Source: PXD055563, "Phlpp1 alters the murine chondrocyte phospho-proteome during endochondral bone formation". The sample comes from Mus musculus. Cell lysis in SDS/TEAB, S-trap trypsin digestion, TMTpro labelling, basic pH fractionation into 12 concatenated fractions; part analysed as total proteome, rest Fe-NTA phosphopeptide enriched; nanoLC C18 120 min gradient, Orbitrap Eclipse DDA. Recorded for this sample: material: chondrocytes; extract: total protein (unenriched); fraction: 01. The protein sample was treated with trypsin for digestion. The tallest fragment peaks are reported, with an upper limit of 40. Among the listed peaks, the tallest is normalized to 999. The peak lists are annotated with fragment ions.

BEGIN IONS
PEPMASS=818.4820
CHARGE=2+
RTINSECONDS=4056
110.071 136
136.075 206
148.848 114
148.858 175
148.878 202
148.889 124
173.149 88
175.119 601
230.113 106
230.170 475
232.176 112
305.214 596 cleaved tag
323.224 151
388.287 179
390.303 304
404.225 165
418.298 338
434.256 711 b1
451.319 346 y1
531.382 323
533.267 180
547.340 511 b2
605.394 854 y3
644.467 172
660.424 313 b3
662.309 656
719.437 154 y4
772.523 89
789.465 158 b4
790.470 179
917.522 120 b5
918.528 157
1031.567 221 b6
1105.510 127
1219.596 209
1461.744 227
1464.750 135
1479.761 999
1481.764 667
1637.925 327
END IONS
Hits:
- [+304.2071]-ELLEQNPGK[+304.2071] (99%)
Mass error: +0.4 ppm; Explained intensity: 33%; Protein: TBC1 domain family member 10B (Tbc1d10b, Q8BHL3); Residues: 364-372; Organism: Mus musculus; Order not shown by the fragments: P7-G8
Probable second peptide in the scan: [+304.2071]-ILIQSDEETQR, charge 2, m/z 818.45; its peaks: y1 175.119, y3 404.225, b2 531.382, y4 533.267, b3 644.467, y5 662.309, b4 772.523, y9 1105.510